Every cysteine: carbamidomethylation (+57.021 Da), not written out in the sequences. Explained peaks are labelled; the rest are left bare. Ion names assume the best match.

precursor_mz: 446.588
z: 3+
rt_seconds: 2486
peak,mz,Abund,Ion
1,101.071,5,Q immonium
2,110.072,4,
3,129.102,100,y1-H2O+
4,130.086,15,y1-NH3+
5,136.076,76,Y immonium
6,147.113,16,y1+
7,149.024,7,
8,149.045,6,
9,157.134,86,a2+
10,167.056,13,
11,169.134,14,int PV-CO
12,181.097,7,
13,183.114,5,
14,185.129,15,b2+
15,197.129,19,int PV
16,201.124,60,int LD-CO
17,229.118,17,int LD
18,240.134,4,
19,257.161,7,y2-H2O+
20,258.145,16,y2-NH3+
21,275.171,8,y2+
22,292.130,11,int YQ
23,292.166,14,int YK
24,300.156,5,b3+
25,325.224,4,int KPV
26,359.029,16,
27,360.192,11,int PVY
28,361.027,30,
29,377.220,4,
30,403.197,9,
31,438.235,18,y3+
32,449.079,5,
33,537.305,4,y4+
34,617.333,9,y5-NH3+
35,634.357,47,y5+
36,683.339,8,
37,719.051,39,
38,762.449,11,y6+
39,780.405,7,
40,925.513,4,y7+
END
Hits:
* ALDLYKPVYQK	99%
Molecular formula: C64H100N14O17
Matched intensity: 78%
Observed mass: 1336.742 Da

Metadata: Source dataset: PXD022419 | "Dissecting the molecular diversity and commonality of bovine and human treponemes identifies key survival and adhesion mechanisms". The proteins underwent trypsin digestion. Acquisition was done on Q Exactive.